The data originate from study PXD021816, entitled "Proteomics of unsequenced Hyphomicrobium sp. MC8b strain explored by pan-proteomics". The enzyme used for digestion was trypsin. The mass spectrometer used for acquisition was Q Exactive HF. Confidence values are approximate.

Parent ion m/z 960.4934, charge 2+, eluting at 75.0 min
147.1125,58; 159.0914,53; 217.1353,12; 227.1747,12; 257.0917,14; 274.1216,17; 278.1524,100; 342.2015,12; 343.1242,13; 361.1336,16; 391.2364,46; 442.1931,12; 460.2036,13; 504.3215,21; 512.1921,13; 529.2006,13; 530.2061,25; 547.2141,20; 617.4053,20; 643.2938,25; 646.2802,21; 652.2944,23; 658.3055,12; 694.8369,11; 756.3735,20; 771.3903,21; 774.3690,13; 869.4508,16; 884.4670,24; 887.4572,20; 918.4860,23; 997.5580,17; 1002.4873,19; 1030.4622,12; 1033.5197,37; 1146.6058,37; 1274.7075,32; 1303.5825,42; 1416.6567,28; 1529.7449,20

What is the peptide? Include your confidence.
WSGSEVKIDGEDLLIMK
ID confidence: 0.99

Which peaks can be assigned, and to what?
y1+ +K 147.1125, y2+ +M 278.1524, y3+ +I 391.2364, y4+ +L 504.3215, y5+ +L 617.4053, y8+ +GED 918.4860, y9+ +D 1033.5197, y10+ +I 1146.6058, y11+ +K 1274.7075, b2+ +WS 274.1216, b5+ +GSE 547.2141, b6+ +V 646.2802, b7+ +K 774.3690, b8+ +I 887.4572, b9+ +D 1002.4873, b12+ +GED 1303.5825, b12++ 652.2944, b13+ +L 1416.6567, b14+ +L 1529.7449, b5-H2O+ 529.2006, b7-H2O+ 756.3735, b8-H2O+ 869.4508, b12-H2O++ 643.2938, internal LL 227.1747, internal DLL 342.2015, internal SGSE 361.1336, imm. W 159.0914

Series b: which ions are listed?
b2, b5, b6, b7, b8, b9, b12, b13 and b14.

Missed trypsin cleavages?
The sequence shows 1: after K7.

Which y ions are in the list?
y1, y2, y3, y4, y5, y8, y9, y10 and y11.